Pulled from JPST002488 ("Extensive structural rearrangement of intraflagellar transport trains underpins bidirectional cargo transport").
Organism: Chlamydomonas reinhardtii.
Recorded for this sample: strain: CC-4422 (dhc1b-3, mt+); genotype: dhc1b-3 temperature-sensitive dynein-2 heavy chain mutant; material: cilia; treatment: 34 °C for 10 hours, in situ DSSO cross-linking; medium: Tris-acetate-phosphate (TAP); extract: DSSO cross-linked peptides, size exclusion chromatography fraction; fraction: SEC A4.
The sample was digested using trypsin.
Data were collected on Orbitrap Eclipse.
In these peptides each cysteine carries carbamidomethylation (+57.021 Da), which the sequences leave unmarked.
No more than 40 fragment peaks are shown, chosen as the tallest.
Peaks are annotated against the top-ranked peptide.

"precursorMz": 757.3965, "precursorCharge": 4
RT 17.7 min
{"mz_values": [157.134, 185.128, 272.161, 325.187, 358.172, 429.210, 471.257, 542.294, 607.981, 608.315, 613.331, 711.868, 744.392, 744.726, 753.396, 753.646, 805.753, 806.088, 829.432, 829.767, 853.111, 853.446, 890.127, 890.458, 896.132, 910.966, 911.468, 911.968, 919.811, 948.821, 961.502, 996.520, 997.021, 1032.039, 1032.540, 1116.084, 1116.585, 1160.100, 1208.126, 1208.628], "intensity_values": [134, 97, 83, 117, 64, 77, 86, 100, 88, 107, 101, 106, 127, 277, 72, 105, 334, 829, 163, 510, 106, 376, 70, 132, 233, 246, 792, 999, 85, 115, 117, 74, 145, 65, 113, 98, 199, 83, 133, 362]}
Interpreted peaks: y17²⁺ 910.966, a2 157.134, b4-H2O 325.187, b22-H2O²⁺ 1032.540, b7 613.331, b6 542.294, b2 185.128, b5 471.257, b3 272.161
Assignment: ALSAQAAPSPAAAVPLSHRPGMPTMTSVGPR, 0.60